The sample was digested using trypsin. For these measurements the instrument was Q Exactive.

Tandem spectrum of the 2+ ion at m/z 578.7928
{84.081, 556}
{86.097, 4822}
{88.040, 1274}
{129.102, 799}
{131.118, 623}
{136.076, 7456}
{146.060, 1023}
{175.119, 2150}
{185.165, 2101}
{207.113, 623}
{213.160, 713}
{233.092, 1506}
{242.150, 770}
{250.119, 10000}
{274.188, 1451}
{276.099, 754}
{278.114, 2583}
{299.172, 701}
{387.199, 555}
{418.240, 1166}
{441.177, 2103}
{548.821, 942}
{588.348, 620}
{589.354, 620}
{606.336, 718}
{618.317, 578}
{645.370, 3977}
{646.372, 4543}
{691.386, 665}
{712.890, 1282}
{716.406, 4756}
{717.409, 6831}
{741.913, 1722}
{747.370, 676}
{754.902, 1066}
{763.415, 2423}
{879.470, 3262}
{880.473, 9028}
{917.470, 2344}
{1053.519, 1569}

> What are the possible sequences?
#1 NYYAGGIGSVR, probability 99%

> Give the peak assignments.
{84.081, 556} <n/a>
{86.097, 4822} <immonium L/I>
{88.040, 1274} <n/a>
{129.102, 799} <n/a>
{131.118, 623} <n/a>
{136.076, 7456} <immonium Y>
{146.060, 1023} <n/a>
{175.119, 2150} <y1>
{185.165, 2101} <n/a>
{207.113, 623} <n/a>
{213.160, 713} <n/a>
{233.092, 1506} <n/a>
{242.150, 770} <n/a>
{250.119, 10000} <a2>
{274.188, 1451} <y2>
{276.099, 754} <n/a>
{278.114, 2583} <b2>
{299.172, 701} <internal-AGGI>
{387.199, 555} <n/a>
{418.240, 1166} <y4>
{441.177, 2103} <b3>
{548.821, 942} <n/a>
{588.348, 620} <y6>
{589.354, 620} <n/a>
{606.336, 718} <n/a>
{618.317, 578} <n/a>
{645.370, 3977} <y7>
{646.372, 4543} <n/a>
{691.386, 665} <n/a>
{712.890, 1282} <n/a>
{716.406, 4756} <y8>
{717.409, 6831} <n/a>
{741.913, 1722} <n/a>
{747.370, 676} <n/a>
{754.902, 1066} <n/a>
{763.415, 2423} <n/a>
{879.470, 3262} <y9>
{880.473, 9028} <n/a>
{917.470, 2344} <n/a>
{1053.519, 1569} <n/a>

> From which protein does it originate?
Outer membrane protein assembly factor BamA (bamA, A0A0J5WTL1, Burkholderia cepacia), residues 646 to 656 (not unique: other genes encoding it, 2).

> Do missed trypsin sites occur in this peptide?
None present.